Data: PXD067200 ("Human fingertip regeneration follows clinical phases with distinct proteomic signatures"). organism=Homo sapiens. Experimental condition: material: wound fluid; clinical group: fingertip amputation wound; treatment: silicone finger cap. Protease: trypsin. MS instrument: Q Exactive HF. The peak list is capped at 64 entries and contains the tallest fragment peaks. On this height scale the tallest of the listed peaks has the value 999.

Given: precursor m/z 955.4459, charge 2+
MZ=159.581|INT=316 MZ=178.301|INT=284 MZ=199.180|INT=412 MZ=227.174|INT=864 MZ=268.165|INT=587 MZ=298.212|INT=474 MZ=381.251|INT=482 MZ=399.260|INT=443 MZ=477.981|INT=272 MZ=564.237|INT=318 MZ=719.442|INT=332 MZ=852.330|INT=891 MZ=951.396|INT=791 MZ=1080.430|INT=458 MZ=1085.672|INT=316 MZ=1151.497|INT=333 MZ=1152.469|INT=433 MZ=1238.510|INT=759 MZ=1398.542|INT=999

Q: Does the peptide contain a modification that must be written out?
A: Yes, as follows: carbamidomethylation on C6, carbamidomethylation on C11 and carbamidomethylation on C13.

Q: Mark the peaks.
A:
ion	m/z
a2	199.180
b2	227.174
b3	298.212
b4-H2O	381.251
b4	399.260
y5	564.237
y7	852.330
y8	951.396
y9	1080.430
y10	1151.497
y11	1238.510
y12	1398.542

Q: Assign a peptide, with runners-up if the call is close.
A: LLATLC(cam)SAEVC(cam)QC(cam)AEGK
P(correct): 0.99

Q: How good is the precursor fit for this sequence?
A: The m/z should be 955.4445 in theory, so the error is +1.5 ppm.